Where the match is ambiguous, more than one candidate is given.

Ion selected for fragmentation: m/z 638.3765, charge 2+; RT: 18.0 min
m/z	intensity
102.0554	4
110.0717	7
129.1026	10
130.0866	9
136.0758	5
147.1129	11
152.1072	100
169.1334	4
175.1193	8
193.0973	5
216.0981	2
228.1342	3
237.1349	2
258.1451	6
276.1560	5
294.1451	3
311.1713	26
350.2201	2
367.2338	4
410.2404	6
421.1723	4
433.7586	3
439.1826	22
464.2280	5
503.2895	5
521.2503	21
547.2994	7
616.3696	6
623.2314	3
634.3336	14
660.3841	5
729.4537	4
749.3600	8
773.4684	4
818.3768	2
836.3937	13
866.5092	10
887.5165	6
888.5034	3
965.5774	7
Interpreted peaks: Imm-E at 102.0554 | Imm-H at 110.0717 | y1-H2O at 129.1026 | y1-NH3 at 130.0866 | y1 at 147.1129 | y2-H2O at 258.1451 | y2 at 276.1560 | b2-NH3 at 294.1451 | b2 at 311.1713 | int VHI at 350.2201 | b3 at 410.2404 | y7++ at 433.7586 | b4 at 547.2994 | y5 at 616.3696 | b5 at 660.3841 | y6 at 729.4537 | b6 at 773.4684 | y7 at 866.5092 | b7 at 887.5165 | y8 at 965.5774
Sequence: NK(cr)VHIINLEK
Conf.: 99%
Lower-ranked matches: none close
Modified residues: crotonylation on K2
Calculated mass: 1274.7347 Da
Error: +3.0 ppm
Matched intensity: 38%
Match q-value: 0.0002
Observed mass: 1274.738 Da

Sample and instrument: The sample under study is from Escherichia coli. Experimental condition: material: whole-cell protein; genotype: wild type; extract: crotonyl-lysine peptide enrichment. Protease for the digest: trypsin. MS2 spectra: HCD, acquired on Q Exactive.